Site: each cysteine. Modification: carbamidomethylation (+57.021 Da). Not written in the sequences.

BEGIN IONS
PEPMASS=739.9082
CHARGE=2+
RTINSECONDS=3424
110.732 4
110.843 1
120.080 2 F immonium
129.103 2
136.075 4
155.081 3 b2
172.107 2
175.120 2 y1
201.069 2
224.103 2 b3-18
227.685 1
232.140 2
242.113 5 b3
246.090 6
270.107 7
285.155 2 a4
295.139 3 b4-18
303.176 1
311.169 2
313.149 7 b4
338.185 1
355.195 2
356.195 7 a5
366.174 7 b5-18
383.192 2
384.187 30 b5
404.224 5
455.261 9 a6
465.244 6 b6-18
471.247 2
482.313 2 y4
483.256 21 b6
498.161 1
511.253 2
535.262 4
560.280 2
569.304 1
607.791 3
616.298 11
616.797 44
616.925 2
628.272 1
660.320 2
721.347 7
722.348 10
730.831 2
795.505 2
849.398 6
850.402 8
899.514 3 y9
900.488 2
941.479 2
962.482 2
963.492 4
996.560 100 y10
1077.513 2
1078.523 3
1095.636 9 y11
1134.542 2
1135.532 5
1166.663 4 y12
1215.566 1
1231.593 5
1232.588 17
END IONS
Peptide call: PGSAAVPGAAFAPIPR
ID confidence: 0.99
Modifications: none; Formula: C68H107N19O18; Theoretical neutral mass: 1477.8041 Da; Intensity explained: 53%; Backbone bonds with an ion: 8 of 15; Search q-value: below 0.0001; Taxon: Homo sapiens; Measured neutral mass: 1477.802 Da

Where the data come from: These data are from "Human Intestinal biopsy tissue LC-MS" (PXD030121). The sample originates from Homo sapiens. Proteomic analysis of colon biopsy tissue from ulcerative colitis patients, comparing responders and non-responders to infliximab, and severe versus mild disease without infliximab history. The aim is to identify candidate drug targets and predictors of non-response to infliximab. Sample details: material: colon biopsy tissue; clinical group: severe ulcerative colitis; treatment: none (no infliximab history). The digest was prepared with trypsin. The mass spectrometer used was Orbitrap Exploris 480, with HCD as the fragmentation method.